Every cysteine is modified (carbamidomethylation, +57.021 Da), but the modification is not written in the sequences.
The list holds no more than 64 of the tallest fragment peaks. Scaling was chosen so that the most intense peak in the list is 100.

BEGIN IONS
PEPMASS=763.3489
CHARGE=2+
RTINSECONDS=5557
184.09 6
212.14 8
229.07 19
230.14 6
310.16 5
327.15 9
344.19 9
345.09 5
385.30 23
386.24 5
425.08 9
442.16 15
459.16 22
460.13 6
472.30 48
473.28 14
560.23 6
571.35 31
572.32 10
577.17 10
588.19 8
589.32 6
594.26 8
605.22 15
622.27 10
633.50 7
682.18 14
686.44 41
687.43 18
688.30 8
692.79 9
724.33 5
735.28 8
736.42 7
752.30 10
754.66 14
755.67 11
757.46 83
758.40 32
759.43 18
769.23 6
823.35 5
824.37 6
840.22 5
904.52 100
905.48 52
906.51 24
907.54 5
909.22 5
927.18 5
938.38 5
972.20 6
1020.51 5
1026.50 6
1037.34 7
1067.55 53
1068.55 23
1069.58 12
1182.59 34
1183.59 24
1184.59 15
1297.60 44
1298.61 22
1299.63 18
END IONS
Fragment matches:
- y3 +PLR, 385.30
- y4 +S, 472.30
- y5 +V, 571.35
- y6 +D, 686.44
- y7 +A, 757.46
- y8 +F, 904.52
- y9 +Y, 1067.55
- y10 +D, 1182.59
- y11 +D, 1297.60
- b2 +NN, 229.07
- b3 +D, 344.19
- b4 +D, 459.16
- b5 +Y, 622.27
- b6 +F, 769.23
- b7 +A, 840.22
- b2-NH3, 212.14
- b3-NH3, 327.15
- b4-NH3, 442.16
- b5-NH3, 605.22
- b6-NH3, 752.30
- b7-NH3, 823.35
- b8-NH3, 938.38
- b9-NH3, 1037.34
- a5, 594.26
- a9, 1026.50
- prec-H2O^2, 754.66
- y3 M+1, 386.24
- b4 M+1, 460.13
- y4 M+1, 473.28
- y5 M+1, 572.32
- y6 M+1, 687.43
- y7 M+1, 758.40
- y8 M+1, 905.48
- y9 M+1, 1068.55
- y10 M+1, 1183.59
- y11 M+1, 1298.61
Assignment: NNDDYFADVSPLR, 0.99
Formula: C66H96N18O24 | Calculated mass: 1524.6845 Da | Backbone bonds with an ion: 9 of 12 | Source protein: Lysine-rich nucleolar protein 1 (KNOP1, Q1ED39) | Observed mass: 1524.683 Da

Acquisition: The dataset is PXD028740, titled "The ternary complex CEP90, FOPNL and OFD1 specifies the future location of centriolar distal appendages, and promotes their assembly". Origin (species): Homo sapiens. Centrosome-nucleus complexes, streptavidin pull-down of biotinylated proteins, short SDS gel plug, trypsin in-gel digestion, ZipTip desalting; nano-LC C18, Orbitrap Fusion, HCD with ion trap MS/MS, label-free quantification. Sample details: strain: HEK293 Flp-In T-REx; material: centrosome-nucleus complexes; extract: streptavidin pull-down (BioID). Proteolysis was carried out with trypsin. Which instrument and fragmentation? Orbitrap Fusion and CID. Fragment tolerance: 0.5 m/z.